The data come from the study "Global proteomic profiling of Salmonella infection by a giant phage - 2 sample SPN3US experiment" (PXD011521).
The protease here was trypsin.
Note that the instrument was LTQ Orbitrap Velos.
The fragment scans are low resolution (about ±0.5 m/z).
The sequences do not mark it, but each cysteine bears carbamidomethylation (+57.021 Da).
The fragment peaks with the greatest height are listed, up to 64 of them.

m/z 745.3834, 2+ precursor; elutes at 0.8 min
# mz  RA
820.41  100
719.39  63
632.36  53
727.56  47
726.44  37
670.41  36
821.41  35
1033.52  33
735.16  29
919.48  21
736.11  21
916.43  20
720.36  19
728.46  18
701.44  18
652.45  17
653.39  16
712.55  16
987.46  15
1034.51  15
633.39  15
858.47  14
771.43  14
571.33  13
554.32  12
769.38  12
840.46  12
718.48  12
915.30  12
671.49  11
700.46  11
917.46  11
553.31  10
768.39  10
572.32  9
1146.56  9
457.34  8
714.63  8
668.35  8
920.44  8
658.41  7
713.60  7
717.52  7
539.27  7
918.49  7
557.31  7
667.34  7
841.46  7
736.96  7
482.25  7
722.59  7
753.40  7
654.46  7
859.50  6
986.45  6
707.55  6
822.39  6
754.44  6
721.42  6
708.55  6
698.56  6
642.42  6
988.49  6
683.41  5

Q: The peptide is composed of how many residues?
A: Residues: 13.

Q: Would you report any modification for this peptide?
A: No.

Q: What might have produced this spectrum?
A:
  LTEINVTSPTCVR [99%]

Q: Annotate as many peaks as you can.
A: y5 = 632.36; y6 = 719.39; y7 = 820.41; y8 = 919.48; y9 = 1033.52; y10 = 1146.56; b4 = 457.34; b5 = 571.33; b6 = 670.41; b7 = 771.43; b8 = 858.47; b5-H2O = 553.31; b5-NH3 = 554.32; b6-H2O = 652.45; b7-H2O = 753.40; b8-H2O = 840.46; a6 = 642.42; y5 13C = 633.39; b6 13C = 671.49; y6 13C = 720.36; y7 13C = 821.41; b8 13C = 859.50; y8 13C = 920.44; y9 13C = 1034.51

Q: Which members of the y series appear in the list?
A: y5, y6, y7, y8, y9 and y10.

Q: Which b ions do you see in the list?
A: b4, b5, b6, b7 and b8.